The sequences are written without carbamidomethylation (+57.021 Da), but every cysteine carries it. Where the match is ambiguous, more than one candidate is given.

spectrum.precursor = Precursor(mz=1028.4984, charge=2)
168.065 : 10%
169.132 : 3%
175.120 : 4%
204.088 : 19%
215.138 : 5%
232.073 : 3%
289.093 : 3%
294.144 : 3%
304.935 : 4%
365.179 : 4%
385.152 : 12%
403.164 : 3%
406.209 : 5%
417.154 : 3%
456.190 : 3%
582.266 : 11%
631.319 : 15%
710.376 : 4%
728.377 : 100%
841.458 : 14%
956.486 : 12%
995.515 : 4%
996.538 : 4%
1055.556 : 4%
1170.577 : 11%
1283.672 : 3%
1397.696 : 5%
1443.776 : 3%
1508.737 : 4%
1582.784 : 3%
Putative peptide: EICAGQNIDVDLPPQCVK
Match confidence: 99%
Precursor mass error: +2.8 ppm | Intensity explained: 77% | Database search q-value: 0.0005 | From protein: VWFD domain-containing protein (DPMN_105036, A0A9D4H8U5) | Taxon: Dreissena polymorpha | Measured neutral mass: 2054.982 Da | Order not shown by the fragments: E1-C3, G5-Q6, P14-Q15, C16-K18
Annotation:
168.065 : 10% none
169.132 : 3% none
175.120 : 4% none
204.088 : 19% none
215.138 : 5% a2
232.073 : 3% int CA
289.093 : 3% none
294.144 : 3% none
304.935 : 4% none
365.179 : 4% none
385.152 : 12% b3-H2O
403.164 : 3% b3
406.209 : 5% y3
417.154 : 3% int CAGQ
456.190 : 3% b4-H2O
582.266 : 11% int PPQCV
631.319 : 15% y5
710.376 : 4% none
728.377 : 100% y6
841.458 : 14% y7
956.486 : 12% y8
995.515 : 4% none
996.538 : 4% none
1055.556 : 4% y9
1170.577 : 11% y10
1283.672 : 3% y11
1397.696 : 5% y12
1443.776 : 3% none
1508.737 : 4% y13-NH3
1582.784 : 3% y14

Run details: The sample is from Dreissena polymorpha. The peptides result from digestion with trypsin. Instrument for these spectra: Q Exactive HF.